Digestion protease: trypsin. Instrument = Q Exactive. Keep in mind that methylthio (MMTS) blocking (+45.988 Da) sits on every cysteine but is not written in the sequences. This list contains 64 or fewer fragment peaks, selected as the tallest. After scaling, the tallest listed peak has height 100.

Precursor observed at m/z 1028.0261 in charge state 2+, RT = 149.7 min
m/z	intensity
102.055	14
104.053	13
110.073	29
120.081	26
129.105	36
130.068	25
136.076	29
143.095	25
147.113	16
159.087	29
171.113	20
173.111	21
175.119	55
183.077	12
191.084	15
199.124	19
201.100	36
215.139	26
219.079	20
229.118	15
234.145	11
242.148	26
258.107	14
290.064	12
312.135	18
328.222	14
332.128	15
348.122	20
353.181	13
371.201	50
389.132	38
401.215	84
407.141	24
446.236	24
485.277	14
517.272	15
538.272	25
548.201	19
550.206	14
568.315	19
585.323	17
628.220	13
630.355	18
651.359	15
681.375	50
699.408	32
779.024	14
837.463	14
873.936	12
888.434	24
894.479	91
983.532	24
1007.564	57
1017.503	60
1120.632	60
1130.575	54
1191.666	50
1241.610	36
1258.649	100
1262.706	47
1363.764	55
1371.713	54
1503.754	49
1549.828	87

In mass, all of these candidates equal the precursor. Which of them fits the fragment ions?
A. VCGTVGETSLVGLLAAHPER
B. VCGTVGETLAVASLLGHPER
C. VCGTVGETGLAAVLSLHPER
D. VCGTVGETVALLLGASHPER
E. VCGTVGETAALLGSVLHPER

Candidate E.

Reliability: 0.99
Fragment ions:
175.119	y1 +R
401.215	y3 +PE
538.272	y4 +H
651.359	y5 +L
837.463	y7 +SV
894.479	y8 +G
1007.564	y9 +L
1120.632	y10 +L
1191.666	y11 +A
1262.706	y12 +A
1363.764	y13 +T
1549.828	y15 +GE
407.141	b4
389.132	b4-H2O
102.055	immonium E
110.073	immonium H